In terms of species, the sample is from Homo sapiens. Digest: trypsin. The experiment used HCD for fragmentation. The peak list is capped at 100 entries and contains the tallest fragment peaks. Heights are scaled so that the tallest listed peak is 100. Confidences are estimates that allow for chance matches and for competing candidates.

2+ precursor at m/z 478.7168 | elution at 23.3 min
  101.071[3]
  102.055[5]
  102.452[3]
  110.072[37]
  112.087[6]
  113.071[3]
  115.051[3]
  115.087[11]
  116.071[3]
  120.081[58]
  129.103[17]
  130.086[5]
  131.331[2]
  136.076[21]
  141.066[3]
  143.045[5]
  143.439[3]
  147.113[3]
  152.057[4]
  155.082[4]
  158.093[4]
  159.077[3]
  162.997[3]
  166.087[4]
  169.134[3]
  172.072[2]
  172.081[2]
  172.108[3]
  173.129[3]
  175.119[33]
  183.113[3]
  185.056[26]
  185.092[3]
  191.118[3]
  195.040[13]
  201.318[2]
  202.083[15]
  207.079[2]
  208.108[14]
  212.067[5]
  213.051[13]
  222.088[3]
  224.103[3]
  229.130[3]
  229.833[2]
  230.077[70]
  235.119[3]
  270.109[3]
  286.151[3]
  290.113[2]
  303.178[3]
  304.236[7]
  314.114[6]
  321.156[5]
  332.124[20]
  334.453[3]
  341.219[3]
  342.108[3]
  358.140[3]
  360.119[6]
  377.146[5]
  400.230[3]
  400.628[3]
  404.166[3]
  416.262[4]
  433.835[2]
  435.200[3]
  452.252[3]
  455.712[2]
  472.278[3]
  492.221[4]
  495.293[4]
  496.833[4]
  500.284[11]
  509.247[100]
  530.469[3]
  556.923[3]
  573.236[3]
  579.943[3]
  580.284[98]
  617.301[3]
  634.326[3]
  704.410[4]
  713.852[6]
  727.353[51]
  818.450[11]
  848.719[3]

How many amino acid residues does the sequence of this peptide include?
8 residues.

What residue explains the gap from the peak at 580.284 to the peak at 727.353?
The gap equals 147.069 and corresponds to phenylalanine (F), which has a residue mass of 147.068.

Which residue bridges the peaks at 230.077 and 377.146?
A residue mass of 147.068, that of phenylalanine (F), matches the observed gap of 147.069.

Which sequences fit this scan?
1) DNFAGNYR - 0.95

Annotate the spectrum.
175.12 y1
509.25 y4
580.28 y5
727.35 y6
230.08 b2
377.15 b3
158.09 y1-NH3
321.16 y2-NH3
435.20 y3-NH3
492.22 y4-NH3
212.07 b2-H2O
213.05 b2-NH3
360.12 b3-NH3
202.08 a2
172.07 internal GN
112.09 imm(R-NH3)
120.08 imm(F)
136.08 imm(Y)

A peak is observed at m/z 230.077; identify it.
m/z 230.077 is labelled b2, which refers to the first 2 residues (DN), charge 1+.